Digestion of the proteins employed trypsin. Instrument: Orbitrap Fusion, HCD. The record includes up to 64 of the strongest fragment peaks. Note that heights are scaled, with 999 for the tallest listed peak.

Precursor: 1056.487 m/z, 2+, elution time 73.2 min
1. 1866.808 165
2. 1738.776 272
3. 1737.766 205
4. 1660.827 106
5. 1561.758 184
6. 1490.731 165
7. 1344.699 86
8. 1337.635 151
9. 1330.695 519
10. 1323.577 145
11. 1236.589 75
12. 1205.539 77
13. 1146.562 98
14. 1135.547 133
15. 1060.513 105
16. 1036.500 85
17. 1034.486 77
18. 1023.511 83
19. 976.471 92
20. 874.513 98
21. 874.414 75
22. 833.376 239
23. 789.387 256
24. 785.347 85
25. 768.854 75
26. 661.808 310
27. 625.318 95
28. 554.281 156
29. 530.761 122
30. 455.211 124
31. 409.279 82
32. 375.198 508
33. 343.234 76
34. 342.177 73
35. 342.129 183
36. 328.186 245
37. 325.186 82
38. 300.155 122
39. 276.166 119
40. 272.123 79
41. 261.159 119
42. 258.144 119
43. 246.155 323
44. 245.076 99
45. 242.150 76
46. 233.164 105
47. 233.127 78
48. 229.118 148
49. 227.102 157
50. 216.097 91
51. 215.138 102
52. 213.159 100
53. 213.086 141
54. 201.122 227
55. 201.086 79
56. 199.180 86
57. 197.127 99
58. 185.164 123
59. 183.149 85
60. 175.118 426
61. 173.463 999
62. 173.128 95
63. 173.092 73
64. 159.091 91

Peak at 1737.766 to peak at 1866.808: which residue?
For a gap of 129.042, the match is glutamate (E), with residue mass 129.043.

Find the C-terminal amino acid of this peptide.
Arginine, R.

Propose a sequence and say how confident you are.
LFADEVDFDRDWLDEAR, 0.99

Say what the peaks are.
ion	m/z
imm W	159.091
y1+	175.118
a2+	233.164
y2+	246.155
b2+	261.159
y3+	375.198
y8++	530.761
y10++	661.808
y12++	768.854
y6+	789.387
y13++	833.376
y8+	1060.513
b11+	1323.577
b14+	1737.766
b14+ M+1	1738.776
b15+	1866.808

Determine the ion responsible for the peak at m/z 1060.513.
m/z 1060.513 is labelled y8+, which refers to the last 8 residues (RDWLDEAR), charge 1+.

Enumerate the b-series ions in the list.
b2, b11, b14 and b15.

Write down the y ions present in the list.
y1, y2, y3, y6, y8, y10, y12 and y13.